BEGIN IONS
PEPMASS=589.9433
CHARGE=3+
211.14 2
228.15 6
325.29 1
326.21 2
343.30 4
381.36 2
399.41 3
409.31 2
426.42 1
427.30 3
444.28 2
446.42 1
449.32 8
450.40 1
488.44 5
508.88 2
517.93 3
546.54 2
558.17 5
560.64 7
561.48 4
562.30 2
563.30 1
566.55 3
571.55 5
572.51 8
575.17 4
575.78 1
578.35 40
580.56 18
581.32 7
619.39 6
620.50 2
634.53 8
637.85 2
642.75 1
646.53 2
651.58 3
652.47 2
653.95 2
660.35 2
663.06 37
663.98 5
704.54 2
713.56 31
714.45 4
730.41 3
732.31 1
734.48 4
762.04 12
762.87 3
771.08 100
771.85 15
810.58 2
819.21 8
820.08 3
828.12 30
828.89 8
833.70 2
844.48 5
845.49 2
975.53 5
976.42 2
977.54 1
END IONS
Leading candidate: LNDTGFRDDDGITNSK (confidence 0.99)
Molecular formula: C72H114N22O30
Theoretical neutral mass: 1766.8071 Da
Precursor error: +0.5 ppm
Backbone bonds with an ion: 8 of 15
Observed mass: 1766.808 Da
Order not fixed by the main ion series: F6-D9, G11-I12, T13-K16
Marked peaks:
- b(2), 228.15
- b(3), 343.30
- b(4)-NH3, 427.30
- b(4), 444.28
- y(4), 449.32
- y(4) isotope, 450.40
- b(9)++, 517.93
- y(6), 619.39
- y(6) isotope, 620.50
- y(11)++, 634.53
- y(12)++, 663.06
- y(13)++, 713.56
- y(7), 734.48
- y(14)-H2O++, 762.04
- y(14)++, 771.08
- y(15)-H2O++ or y(15)-NH3++, 819.21
- y(15)++, 828.12

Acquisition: The study's record names Bathymodiolus thermophilus and Bathymodiolus azoricus. Sample conditions: material: gill tissue. enzyme=trypsin. Fragment masses are of low resolution, good to about 0.5 m/z.